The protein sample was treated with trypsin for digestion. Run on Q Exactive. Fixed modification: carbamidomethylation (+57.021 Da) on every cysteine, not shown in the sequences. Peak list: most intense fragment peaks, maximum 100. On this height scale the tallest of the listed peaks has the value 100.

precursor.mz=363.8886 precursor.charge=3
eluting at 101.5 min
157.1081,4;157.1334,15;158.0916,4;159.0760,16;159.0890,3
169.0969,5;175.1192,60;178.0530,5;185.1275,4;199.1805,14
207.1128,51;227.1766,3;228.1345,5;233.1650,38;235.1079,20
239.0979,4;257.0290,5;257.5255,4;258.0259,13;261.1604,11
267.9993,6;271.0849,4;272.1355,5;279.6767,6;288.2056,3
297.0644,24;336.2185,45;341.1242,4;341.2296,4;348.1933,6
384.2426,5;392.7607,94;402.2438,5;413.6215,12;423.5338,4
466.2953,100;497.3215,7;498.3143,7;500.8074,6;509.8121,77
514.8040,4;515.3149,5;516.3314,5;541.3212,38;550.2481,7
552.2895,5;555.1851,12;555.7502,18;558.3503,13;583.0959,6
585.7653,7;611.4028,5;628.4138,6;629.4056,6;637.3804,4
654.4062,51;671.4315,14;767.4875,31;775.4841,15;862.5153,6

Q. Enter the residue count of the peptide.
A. It has 9 residues.

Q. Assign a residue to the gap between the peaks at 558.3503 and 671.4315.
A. Observed difference: 113.0812. Matching residue: leucine or isoleucine (L/I). Residue mass: 113.0841.

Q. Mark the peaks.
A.
466.2953,y7(2+)
392.7607,y6(2+)
509.8121,y8(2+)
175.1192,y1
207.1128,internal SF-CO
654.4062,y5-NH3
336.2185,y5(2+)
541.3212,y4-NH3
233.1650,internal FL-CO
767.4875,y6-NH3
235.1079,internal SF
159.0760,b2
671.4315,y5
199.1805,internal LL-CO
558.3503,y4
261.1604,internal FL
497.3215,internal LNLR
500.8074,y8-H2O(2+)
279.6767,y4(2+)
348.1933,internal SFL
228.1345,internal LN
158.0916,y1-NH3
157.1081,y1-H2O
227.1766,internal LL

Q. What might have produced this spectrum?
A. ASFLLNLRR, high

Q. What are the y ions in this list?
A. y1, y4, y5, y6, y7 and y8.